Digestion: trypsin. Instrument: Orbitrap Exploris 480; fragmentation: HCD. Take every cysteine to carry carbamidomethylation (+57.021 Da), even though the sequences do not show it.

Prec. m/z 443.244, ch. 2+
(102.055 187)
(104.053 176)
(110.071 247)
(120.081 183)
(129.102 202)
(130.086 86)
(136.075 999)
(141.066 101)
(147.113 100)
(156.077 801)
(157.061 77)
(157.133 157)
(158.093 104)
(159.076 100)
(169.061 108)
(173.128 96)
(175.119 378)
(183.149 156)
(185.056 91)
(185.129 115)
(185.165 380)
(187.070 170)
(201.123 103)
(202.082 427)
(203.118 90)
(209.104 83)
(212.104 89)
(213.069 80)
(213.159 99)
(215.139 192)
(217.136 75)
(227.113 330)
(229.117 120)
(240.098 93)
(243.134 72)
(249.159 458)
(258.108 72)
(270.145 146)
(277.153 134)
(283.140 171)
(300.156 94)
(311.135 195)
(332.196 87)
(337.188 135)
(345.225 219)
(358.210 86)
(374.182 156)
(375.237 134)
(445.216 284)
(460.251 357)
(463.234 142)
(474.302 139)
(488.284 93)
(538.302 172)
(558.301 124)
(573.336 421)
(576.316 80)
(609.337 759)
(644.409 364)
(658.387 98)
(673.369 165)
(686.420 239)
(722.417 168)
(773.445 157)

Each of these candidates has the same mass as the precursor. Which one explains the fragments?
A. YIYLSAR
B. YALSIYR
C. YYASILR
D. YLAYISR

Answer D: YLAYISR.

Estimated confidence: 98%
Assigned peaks: y(1) 175.12; y(3) 375.24; y(4) 538.30; y(5) 609.34; y(6) 722.42; b(2) 277.15; y(1)-NH3 158.09; y(3)-NH3 358.21; a(2) 249.16; Y immonium 136.08